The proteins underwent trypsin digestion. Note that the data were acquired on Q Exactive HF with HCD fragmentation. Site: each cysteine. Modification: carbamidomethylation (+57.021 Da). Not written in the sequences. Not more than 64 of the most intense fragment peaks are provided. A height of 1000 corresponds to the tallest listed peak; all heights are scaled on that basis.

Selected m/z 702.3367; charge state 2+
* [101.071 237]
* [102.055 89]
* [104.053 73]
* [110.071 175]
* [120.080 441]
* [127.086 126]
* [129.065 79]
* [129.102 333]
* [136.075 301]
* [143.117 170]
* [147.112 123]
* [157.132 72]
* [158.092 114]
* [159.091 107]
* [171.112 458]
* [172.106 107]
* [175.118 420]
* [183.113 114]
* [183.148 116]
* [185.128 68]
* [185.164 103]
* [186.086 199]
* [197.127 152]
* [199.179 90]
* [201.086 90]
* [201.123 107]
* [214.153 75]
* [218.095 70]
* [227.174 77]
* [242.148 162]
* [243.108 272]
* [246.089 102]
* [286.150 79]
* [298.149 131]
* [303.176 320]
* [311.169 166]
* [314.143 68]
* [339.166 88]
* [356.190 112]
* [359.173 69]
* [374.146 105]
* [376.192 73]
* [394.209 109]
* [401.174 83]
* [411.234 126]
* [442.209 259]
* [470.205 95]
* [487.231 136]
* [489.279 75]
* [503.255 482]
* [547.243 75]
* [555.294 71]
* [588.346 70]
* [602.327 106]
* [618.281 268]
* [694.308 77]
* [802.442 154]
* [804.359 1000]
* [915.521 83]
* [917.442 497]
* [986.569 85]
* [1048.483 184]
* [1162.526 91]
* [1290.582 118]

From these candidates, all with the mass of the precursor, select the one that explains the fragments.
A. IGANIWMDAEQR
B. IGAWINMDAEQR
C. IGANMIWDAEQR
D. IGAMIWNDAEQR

Answer: C

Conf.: confident, 99%
Ions assigned: 175.118 -> y1, 303.176 -> y2, 503.255 -> y4, 618.281 -> y5, 804.359 -> y6, 917.442 -> y7, 1048.483 -> y8, 1162.526 -> y9, 1290.582 -> y11, 171.112 -> b2, 242.148 -> b3, 356.190 -> b4, 487.231 -> b5, 158.092 -> y1-NH3, 286.150 -> y2-NH3, 339.166 -> b4-NH3, 470.205 -> b5-NH3, 143.117 -> a2, 214.153 -> a3, 129.065 -> int GA, 186.086 -> int AN, 201.086 -> int AE, 218.095 -> int NM-CO, 243.108 -> int GAN, 246.089 -> int NM, 359.173 -> int NMI, 374.146 -> int GANM, 101.071 -> imm(Q), 102.055 -> imm(E), 104.053 -> imm(M), 159.091 -> imm(W)